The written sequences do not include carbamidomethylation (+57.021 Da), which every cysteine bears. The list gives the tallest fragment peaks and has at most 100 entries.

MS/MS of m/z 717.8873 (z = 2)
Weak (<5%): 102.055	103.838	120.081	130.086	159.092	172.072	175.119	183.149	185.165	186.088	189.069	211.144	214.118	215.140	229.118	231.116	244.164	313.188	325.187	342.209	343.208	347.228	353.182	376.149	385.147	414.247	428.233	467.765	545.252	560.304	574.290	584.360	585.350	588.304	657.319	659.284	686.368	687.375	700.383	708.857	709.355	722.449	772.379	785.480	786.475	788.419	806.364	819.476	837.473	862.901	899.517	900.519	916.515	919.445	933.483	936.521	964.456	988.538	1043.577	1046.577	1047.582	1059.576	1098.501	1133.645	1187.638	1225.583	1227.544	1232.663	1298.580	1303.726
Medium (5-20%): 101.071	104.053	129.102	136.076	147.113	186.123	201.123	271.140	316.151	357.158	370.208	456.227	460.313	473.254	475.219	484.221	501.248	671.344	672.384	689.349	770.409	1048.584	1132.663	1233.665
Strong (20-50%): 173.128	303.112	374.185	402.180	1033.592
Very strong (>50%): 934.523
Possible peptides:
  MGNVVPDYVLTVK	99%
Formula: C65H107N15O19S | Theoretical neutral mass: 1433.7588 Da | Precursor mass error: +0.8 ppm | Intensity explained: 59% | Bonds covered: 10 of 12 | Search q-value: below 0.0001 | Protein's organism: Bacteroides intestinalis
Peak annotations:
| m/z | ion |
|---|---|
| 104.053 | immonium M |
| 129.102 | y1-H2O |
| 130.086 | y1-NH3 |
| 136.076 | immonium Y |
| 147.113 | y1 |
| 172.072 | int GN |
| 186.123 | int NV-CO |
| 189.069 | b2 |
| 214.118 | int NV |
| 215.140 | int LT |
| 271.140 | int GNV |
| 303.112 | b3 |
| 313.188 | int NVV |
| 347.228 | y3 |
| 370.208 | int GNVV |
| 374.185 | a4 |
| 376.149 | int PDY |
| 402.180 | b4 |
| 460.313 | y4 |
| 467.765 | y8 2+ |
| 473.254 | a5 |
| 475.219 | int VPDY |
| 484.221 | b5-NH3 |
| 501.248 | b5 |
| 588.304 | int PDYVL |
| 689.349 | int PDYVLT |
| 722.449 | y6 |
| 837.473 | y7 |
| 916.515 | y8-H2O |
| 934.523 | y8 |
| 1033.592 | y9 |
| 1132.663 | y10 |
| 1303.726 | y12 |
Probable co-eluting peptide: TVDLLGQQAEYYLNHTCK, 3+, precursor 718.35. Ions: b2 201.123, b3 316.151, y4 545.252, y6 772.379, y8 1098.501, y9 1227.544, y10 1298.580

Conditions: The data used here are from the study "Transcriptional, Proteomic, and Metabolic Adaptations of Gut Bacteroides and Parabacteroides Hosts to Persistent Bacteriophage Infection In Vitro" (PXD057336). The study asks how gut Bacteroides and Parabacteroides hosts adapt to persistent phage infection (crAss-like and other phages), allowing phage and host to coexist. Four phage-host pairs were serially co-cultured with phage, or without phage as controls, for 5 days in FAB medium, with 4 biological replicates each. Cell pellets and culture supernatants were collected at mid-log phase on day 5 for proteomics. The peptides result from digestion with trypsin. Which instrument and fragmentation? Orbitrap Exploris 480 and HCD.